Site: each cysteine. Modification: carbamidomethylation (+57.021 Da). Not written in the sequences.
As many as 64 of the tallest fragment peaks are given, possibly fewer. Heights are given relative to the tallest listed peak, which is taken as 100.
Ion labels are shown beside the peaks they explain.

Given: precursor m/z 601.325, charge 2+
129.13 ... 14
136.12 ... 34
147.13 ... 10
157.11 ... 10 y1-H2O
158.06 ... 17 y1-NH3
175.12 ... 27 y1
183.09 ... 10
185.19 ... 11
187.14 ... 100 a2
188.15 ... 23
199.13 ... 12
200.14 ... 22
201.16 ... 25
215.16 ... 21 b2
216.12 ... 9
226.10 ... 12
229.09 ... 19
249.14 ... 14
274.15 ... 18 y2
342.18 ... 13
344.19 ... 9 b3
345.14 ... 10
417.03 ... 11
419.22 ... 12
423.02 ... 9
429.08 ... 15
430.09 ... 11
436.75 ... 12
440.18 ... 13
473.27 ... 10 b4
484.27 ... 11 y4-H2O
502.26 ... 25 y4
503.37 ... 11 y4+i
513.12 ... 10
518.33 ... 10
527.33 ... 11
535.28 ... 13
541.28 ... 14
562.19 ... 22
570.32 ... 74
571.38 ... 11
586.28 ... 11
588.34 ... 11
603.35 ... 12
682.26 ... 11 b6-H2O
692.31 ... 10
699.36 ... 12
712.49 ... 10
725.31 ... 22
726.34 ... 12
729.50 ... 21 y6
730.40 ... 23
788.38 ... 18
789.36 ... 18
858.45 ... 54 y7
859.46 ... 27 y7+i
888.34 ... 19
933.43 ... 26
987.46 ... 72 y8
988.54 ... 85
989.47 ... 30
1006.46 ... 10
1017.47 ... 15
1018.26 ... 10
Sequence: TIEEQVEVVR, probability 99%
Intensity explained: 35%; Backbone bonds with an ion: 6 of 9; Source protein: Glycosyl hydrolase-like 10 domain-containing protein (Tery_0133, Q11A46); Precursor neutral mass: 1200.635 Da

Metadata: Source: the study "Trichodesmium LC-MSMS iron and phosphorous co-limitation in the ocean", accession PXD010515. Material from Trichodesmium erythraeum IMS101 was analysed. The sample: strain: IMS101. Digestion of the proteins employed trypsin. Note that the instrument was Orbitrap Fusion. Low-resolution MS/MS; allow 0.5 m/z on fragment masses.